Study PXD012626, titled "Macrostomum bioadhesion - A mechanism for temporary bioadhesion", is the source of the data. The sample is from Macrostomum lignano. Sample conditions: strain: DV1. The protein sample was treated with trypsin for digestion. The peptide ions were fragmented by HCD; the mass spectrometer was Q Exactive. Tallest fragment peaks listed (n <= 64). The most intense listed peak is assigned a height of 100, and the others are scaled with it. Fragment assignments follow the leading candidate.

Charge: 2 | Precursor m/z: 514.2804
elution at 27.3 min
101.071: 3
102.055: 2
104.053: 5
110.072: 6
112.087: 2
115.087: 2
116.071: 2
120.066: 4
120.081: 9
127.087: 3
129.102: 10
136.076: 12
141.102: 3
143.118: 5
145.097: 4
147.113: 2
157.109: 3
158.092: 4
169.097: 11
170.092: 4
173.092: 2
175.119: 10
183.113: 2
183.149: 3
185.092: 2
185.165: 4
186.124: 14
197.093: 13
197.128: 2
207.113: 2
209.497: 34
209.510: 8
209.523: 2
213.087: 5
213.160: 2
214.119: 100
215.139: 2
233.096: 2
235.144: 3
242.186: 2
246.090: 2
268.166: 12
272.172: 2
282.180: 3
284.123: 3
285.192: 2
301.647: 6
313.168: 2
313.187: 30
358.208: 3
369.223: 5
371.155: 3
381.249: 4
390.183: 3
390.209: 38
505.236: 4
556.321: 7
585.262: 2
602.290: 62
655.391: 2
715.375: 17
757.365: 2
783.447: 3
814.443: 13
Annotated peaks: 112.087 [R-NH3 immonium] | 157.109 [y1-H2O] | 158.092 [y1-NH3] | 175.119 [y1] | 185.092 [internal PD-CO] | 185.165 [internal VL-CO] | 186.124 [a2] | 197.093 [b2-NH3] | 213.087 [internal PD] | 213.160 [internal VL] | 214.119 [b2] | 284.123 [internal PDA] | 285.192 [a3] | 301.647 [y6^2] | 313.187 [b3] | 371.155 [internal PDAS] | 390.209 [y4] | 505.236 [y5] | 585.262 [y6-NH3] | 602.290 [y6] | 715.375 [y7] | 814.443 [y8]
Likeliest peptide: VNVLPDASGR (prob. 99%)
Modifications: none | Share of listed intensity explained: 63% | Bond coverage: 6 of 9 | Stretches of unproven order: V1-N2, A7-G9